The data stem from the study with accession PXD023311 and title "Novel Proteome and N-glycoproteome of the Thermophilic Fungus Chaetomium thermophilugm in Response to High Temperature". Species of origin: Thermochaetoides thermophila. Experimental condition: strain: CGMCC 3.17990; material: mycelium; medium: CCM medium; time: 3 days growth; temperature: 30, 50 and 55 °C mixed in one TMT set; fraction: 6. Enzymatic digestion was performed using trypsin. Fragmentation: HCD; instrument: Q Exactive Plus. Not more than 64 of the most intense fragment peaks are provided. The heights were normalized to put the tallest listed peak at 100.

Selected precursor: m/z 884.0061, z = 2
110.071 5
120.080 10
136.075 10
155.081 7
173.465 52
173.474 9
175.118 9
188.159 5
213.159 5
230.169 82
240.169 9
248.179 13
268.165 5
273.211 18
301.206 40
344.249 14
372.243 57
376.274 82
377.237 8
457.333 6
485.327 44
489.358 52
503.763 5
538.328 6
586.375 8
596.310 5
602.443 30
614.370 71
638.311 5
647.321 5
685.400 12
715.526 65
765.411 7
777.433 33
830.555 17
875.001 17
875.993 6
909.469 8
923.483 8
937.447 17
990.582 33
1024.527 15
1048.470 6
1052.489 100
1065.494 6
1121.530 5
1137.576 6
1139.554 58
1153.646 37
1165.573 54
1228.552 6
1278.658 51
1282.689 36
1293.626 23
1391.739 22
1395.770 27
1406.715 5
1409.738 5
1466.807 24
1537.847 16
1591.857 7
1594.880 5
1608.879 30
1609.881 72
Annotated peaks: immonium Y = 136.075; whole tag = 230.169; a1 = 273.211; b1 = 301.206; a2 = 344.249; b2 = 372.243; y1 = 376.274; a3 = 457.333; b3 = 485.327; y2 = 489.358; a4 = 586.375; y3 = 602.443; b4 = 614.370; y4 = 715.526; b5 = 777.433; y5 = 830.555; precursor-18^2 = 875.001; y6 = 990.582; b7 = 1052.489; a8 = 1137.576; y7 = 1153.646; b8 = 1165.573; b9 = 1278.658; y8 = 1282.689; b10 = 1391.739; y9 = 1395.770; y10 = 1466.807
Sequence: (tmt)-AALEYC(cam)DLLLK(tmt) (secure)
Precursor mass error: -4.4 ppm | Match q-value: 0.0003 | Source protein: Phospho-2-dehydro-3-deoxyheptonate aldolase (CTHT_0059500, G0SES1) | Species: Chaetomium thermophilum | Observed mass: 1765.998 Da | Residues whose order the peaks leave open: none